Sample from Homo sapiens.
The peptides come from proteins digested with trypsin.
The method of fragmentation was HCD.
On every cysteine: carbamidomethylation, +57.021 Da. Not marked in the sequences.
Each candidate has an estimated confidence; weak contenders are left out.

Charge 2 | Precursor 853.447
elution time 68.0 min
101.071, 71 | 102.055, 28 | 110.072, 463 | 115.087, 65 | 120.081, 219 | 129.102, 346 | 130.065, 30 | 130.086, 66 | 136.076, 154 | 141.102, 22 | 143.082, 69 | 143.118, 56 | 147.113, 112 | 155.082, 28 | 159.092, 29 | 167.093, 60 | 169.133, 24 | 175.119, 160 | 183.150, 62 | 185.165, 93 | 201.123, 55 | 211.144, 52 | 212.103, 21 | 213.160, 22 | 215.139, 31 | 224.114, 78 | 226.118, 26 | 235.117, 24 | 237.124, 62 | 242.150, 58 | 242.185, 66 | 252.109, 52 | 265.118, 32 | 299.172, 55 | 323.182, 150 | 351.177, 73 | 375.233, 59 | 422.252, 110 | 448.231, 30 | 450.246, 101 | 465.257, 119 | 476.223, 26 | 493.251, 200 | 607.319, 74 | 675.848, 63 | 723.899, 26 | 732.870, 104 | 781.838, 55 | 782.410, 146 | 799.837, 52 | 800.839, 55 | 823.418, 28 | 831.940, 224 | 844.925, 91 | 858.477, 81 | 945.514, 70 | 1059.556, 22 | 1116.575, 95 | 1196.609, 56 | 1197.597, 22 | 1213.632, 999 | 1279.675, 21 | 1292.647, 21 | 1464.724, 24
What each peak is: 110.072 is imm. H, 115.087 is a1+, 143.082 is b1+, 155.082 is int. PG, 159.092 is imm. W, 175.119 is y1+, 201.123 is int. TV, 235.117 is int. HP, 242.150 is b2+, 252.109 is int. GGH, 299.172 is b3+, 351.177 is int. VGGH, 375.233 is y3+, 465.257 is a5+, 493.251 is b5+, 607.319 is y11++, 675.848 is y12++, 732.870 is y14++, 782.410 is y15++, 844.925 is prec-NH3++, 858.477 is y7+, 945.514 is y8+, 1059.556 is y9+, 1116.575 is y10+, 1196.609 is y11-NH3+, 1213.632 is y11+, 1464.724 is y14+
Hits:
* (carb)-VVGGHPGNSPWTVSLR [99%]
PTMs: carbamylation on the N-terminus; Intensity explained: 56%; Cleavages seen: 11 of 15; Measured neutral mass: 1704.879 Da